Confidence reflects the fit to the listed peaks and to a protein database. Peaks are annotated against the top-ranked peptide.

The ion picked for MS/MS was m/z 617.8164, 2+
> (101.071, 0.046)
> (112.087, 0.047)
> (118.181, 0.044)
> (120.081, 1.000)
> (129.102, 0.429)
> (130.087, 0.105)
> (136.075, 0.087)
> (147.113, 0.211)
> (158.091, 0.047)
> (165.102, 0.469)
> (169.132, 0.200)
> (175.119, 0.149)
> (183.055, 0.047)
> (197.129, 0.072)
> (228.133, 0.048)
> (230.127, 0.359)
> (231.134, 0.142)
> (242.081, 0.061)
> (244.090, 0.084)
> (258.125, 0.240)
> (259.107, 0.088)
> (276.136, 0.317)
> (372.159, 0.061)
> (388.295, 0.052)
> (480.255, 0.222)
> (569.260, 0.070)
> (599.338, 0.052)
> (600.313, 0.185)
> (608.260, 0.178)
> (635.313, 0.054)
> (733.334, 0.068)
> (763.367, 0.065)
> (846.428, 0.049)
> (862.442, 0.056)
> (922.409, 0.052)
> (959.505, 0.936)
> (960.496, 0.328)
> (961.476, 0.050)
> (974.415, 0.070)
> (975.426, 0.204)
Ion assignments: imm(Q) (101.071) | imm(F) (120.081) | y1-H2O (129.102) | y1-NH3 (130.087) | y1 (147.113) | PV-CO internal (169.132) | PV internal (197.129) | VQ internal (228.133) | b2-H2O (258.125) | b2-NH3 (259.107) | b2 (276.136) | y8++ (480.255) | b5 (600.313) | y5 (635.313) | y6 (763.367) | y7 (862.442) | y8 (959.505)
Proposed sequence: FQPVQQC[Carbamidomethyl]TVK
P(correct): 0.99
Molecular formula: C54H87N15O16S; Bond coverage: 5 of 9

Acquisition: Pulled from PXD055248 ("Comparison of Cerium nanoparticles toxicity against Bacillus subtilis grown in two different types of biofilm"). The sample comes from Bacillus subtilis. Experimental condition: strain: NCIB3610. The peptides come from proteins digested with trypsin. Mass spectrometer used: Q Exactive.